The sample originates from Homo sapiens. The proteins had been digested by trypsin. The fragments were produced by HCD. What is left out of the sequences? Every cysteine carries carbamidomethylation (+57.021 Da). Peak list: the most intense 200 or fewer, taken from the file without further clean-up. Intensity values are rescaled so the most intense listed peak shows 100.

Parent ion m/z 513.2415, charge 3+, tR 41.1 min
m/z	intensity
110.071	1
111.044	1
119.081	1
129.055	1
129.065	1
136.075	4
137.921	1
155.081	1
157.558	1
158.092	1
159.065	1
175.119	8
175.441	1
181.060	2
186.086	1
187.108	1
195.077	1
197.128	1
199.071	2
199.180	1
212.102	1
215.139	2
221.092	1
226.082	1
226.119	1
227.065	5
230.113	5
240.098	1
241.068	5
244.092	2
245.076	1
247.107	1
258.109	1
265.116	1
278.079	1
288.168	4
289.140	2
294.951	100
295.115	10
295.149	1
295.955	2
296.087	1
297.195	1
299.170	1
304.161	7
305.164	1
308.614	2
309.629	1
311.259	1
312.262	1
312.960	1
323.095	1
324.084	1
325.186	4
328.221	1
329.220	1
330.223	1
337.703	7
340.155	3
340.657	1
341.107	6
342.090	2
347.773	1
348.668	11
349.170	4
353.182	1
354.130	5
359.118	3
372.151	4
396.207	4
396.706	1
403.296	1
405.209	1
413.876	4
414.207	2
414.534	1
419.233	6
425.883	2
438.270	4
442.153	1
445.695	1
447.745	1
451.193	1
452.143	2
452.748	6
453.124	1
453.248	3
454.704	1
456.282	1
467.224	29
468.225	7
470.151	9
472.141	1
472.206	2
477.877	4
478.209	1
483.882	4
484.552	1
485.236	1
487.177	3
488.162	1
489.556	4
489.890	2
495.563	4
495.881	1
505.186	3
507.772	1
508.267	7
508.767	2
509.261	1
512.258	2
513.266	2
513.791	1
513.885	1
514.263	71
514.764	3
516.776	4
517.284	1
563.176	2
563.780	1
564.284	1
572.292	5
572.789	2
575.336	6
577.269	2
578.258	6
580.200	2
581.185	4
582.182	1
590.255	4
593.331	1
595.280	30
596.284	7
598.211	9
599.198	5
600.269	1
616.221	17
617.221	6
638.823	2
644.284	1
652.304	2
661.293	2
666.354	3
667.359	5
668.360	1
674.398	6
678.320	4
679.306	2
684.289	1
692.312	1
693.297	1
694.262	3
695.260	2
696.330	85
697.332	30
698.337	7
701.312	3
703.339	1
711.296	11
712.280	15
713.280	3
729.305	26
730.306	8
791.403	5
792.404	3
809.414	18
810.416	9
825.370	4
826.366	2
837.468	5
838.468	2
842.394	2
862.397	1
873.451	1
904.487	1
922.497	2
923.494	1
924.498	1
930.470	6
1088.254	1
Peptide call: EDNEQLLTQYER
Confidence: 0.99
PTMs: none
Mass error: -1.9 ppm
Share of listed intensity explained: 54%
Organism: Homo sapiens
Precursor neutral mass: 1536.703 Da
Residues whose order the peaks leave open: E1-D2
Peaks accounted for:
* 175.119 = y1
* 304.161 = y2
* 467.224 = y3
* 595.280 = y4
* 696.330 = y5
* 348.668 = y5²⁺
* 809.414 = y6
* 405.209 = y6²⁺
* 922.497 = y7
* 245.076 = b2
* 359.118 = b3
* 488.162 = b4
* 616.221 = b5
* 729.305 = b6
* 842.394 = b7
* 158.092 = y1-NH3
* 577.269 = y4-H2O
* 578.258 = y4-NH3
* 289.140 = y4-H2O²⁺
* 678.320 = y5-H2O
* 679.306 = y5-NH3
* 340.155 = y5-NH3²⁺
* 791.403 = y6-H2O
* 396.207 = y6-H2O²⁺
* 904.487 = y7-H2O
* 452.748 = y7-H2O²⁺
* 516.776 = y8-H2O²⁺
* 227.065 = b2-H2O
* 341.107 = b3-H2O
* 342.090 = b3-NH3
* 470.151 = b4-H2O
* 598.211 = b5-H2O
* 599.198 = b5-NH3
* 711.296 = b6-H2O
* 712.280 = b6-NH3
* 701.312 = a6
* 197.128 = internal LT-H2O
* 212.102 = internal TQ-H2O
* 215.139 = internal LT
* 226.082 = internal NE-H2O
* 230.113 = internal TQ
* 240.098 = internal EQ-H2O
* 244.092 = internal NE
* 258.109 = internal EQ
* 328.221 = internal LLT
* 372.151 = internal NEQ
* 456.282 = internal QLLT
* 485.236 = internal NEQL
* 487.177 = internal DNEQ
* 136.075 = Y immonium
* 305.164 = y2 isotope
* 340.657 = y5-NH3²⁺ isotope
* 349.170 = y5²⁺ isotope
* 396.706 = y6-H2O²⁺ isotope
* 453.248 = y7-H2O²⁺ isotope
* 468.225 = y3 isotope
* 596.284 = y4 isotope
* 617.221 = b5 isotope
* 697.332 = y5 isotope
* 698.337 = y5 2nd isotope
* 713.280 = b6-NH3 isotope
* 730.306 = b6 isotope
* 792.404 = y6-H2O isotope
* 810.416 = y6 isotope
* 923.494 = y7 isotope
* 924.498 = y7 2nd isotope